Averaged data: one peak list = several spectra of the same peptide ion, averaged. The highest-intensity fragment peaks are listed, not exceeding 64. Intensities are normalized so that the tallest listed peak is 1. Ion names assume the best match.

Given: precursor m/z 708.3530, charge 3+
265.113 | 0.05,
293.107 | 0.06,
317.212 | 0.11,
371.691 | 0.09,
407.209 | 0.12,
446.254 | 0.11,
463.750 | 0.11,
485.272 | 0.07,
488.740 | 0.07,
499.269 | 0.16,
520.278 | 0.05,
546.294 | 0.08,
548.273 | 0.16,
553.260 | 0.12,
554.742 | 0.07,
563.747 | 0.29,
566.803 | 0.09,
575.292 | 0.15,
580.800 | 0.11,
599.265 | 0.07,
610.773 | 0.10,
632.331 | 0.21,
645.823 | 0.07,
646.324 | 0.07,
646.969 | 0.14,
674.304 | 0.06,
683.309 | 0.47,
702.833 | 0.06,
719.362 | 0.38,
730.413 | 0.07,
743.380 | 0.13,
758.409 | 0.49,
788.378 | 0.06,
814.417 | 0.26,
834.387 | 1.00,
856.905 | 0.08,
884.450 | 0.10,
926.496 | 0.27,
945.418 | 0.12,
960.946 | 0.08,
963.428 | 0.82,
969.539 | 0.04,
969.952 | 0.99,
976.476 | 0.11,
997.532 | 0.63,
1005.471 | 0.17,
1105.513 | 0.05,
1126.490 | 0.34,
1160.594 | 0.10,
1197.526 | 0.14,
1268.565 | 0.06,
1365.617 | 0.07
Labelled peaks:
834.387: y(7)
969.952: y(17)++
963.428: y(8)
997.532: b(10)
758.409: b(7)
683.309: y(12)++
719.362: y(6)
1126.490: y(9)
563.747: y(9)++
926.496: b(9)
632.331: y(5)
1005.471: y(18)++
548.273: b(5)
499.269: b(10)++
646.969: y(17)+++
1197.526: y(10)
945.418: y(8)-H2O
446.254: y(4)
463.750: b(9)++
580.800: b(11)++
317.212: y(3)
1160.594: b(11)
960.946: y(17)-H2O++
856.905: y(15)++
599.265: y(10)++
554.742: y(9)-H2O++
730.413: a(7)
1365.617: y(12)
293.107: int(YE)
788.378: y(14)++
1268.565: y(11)
674.304: y(12)-H2O++
702.833: b(13)++
520.278: a(5)
265.113: int(YE-CO)
969.539: a(10)
ID: LAPEHPLPAAYEDSWEGLK (prob. 0.99)
Formula: C98H143N23O30
Matched intensity: 83%

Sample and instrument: Sample species: Zea mays. Method used for fragmentation: CID.